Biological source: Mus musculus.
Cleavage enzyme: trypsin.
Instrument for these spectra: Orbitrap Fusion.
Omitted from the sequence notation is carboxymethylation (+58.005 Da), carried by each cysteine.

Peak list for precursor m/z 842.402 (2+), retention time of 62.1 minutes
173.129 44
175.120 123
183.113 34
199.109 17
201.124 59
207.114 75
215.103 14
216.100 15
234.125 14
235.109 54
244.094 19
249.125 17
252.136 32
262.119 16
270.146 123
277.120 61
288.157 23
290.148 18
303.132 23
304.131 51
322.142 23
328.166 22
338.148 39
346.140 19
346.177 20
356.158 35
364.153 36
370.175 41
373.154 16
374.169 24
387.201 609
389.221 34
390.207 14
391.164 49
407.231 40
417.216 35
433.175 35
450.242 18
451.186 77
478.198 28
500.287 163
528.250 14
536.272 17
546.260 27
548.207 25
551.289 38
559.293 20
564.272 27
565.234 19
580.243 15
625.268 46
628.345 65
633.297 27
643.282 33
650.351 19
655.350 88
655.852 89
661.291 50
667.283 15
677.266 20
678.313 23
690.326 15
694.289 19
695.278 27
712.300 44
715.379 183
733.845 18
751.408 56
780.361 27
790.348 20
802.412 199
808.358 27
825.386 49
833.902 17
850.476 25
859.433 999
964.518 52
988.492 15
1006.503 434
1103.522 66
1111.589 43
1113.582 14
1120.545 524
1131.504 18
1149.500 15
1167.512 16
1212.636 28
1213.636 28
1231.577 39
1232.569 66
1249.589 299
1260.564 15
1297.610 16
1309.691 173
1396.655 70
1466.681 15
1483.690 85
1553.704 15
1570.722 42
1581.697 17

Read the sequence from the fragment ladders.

The 2+ precursor at m/z 842.402 corresponds to a neutral mass of 1682.789 Da.

Take water plus a proton (19.018) as the start and read the y series from the C-terminus:
y1 175.120: +156.102 = R
y2 290.148: +115.028 = D
y3 387.201: +97.053 = P
y4 500.287: +113.086 = L/I
y5 628.345: +128.058 = Q
y6 715.379: +87.034 = S
y7 802.412: +87.033 = S
y8 859.433: +57.021 = G
y9 1006.503: +147.070 = F
y10 1120.545: +114.042 = N
y11 1249.589: +129.044 = E
y12 1396.655: +147.066 = F
y13 1483.690: +87.035 = S
y14 1570.722: +87.032 = S
Mass difference, last y ion to MH+: 113.07 = L/I

With a proton (1.007) as the starting point, the b ladder from the N-terminus reads:
b2 201.124: +200.117 = perhaps L/I + S, or T + V (order unknown)
b3 288.157: +87.033 = S
b5 564.272: +276.115 = perhaps E + F (order unknown)
b6 678.313: +114.041 = N
b7 825.386: +147.073 = F
b? 1297.610: +472.224 = an unresolved gap
From: last b ion; to: whole peptide (MH+ - H2O); difference: 368.18 = an unresolved gap

The peptide in the match is ISSFENFGSSQLPDR, at 1682.790 Da by calculation. The ladders do not distinguish L from I.

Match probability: 99%
Labelled peaks: {"a2": 173.129, "y1": 175.120, "b2-H2O": 183.113, "b2": 201.124, "internal SF-CO": 207.114, "internal SQ": 216.100, "internal NF-CO": 234.125, "internal SF": 235.109, "internal EN": 244.094, "internal FE-CO": 249.125, "internal NF": 262.119, "b3-H2O": 270.146, "internal FE": 277.120, "b3": 288.157, "y2": 290.148, "internal SSF-H2O": 304.131, "internal SSF": 322.142, "internal SFE-H2O": 346.140, "internal SFE": 364.153, "y3-NH3": 370.175, "internal FEN-H2O": 373.154, "y3": 387.201, "internal FEN": 391.164, "b4-H2O": 417.216, "internal SSFE": 451.186, "internal SFEN": 478.198, "y4": 500.287, "a5": 536.272, "b5-H2O": 546.260, "b5": 564.272, "y5": 628.345, "b6-NH3": 661.291, "b6": 678.313, "y12-NH3²⁺": 690.326, "y6": 715.379, "y7": 802.412, "b7-NH3": 808.358, "b7": 825.386, "parent-NH3²⁺": 833.902, "y8": 859.433, "y9-H2O": 988.492, "y9": 1006.503, "y10-NH3": 1103.522, "y10": 1120.545, "b11-NH3": 1167.512, "y11-H2O": 1231.577, "y11-NH3": 1232.569, "y11": 1249.589, "b12": 1297.610, "y12": 1396.655, "y13": 1483.690, "y14-NH3": 1553.704, "y14": 1570.722}
Probably mixed in: STGGAPTFNVTVTMTAK (2+), giving b4 303.132, b5 374.169, y4 450.242, y5 551.289, y7 751.408, y8 850.476, y9 964.518, y10 1111.589, y11 1212.636, y12 1309.691